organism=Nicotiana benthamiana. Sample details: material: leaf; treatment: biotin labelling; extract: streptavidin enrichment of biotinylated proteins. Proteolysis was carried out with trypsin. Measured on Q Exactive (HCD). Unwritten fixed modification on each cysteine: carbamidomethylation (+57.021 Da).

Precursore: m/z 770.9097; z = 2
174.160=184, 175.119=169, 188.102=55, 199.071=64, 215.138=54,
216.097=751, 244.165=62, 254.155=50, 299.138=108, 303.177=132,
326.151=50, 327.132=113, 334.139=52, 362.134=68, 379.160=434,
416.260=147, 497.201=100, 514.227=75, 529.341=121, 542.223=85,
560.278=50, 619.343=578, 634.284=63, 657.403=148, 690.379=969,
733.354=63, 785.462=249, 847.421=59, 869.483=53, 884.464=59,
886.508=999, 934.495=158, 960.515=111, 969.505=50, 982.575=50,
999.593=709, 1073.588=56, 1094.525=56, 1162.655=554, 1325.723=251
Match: TNYYITQQLIQR (high)
Modifications: none
Molecular formula: C69H109N19O21
Theoretical neutral mass: 1539.8045 Da
Bond coverage: 10 of 11
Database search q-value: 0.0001
Order not shown by the fragments: T1-N2
Interpreted peaks: 175.119 = y1+; 188.102 = a2+; 199.071 = b2-NH3+; 215.138 = internal IT; 216.097 = b2+; 299.138 = internal YY-CO; 303.177 = y2+; 327.132 = internal YY; 362.134 = b3-NH3+; 379.160 = b3+; 416.260 = y3+; 514.227 = a4+; 529.341 = y4+; 542.223 = b4+; 657.403 = y5+; 785.462 = y6+; 869.483 = y7-NH3+; 886.508 = y7+; 982.575 = y8-NH3+; 999.593 = y8+; 1162.655 = y9+; 1325.723 = y10+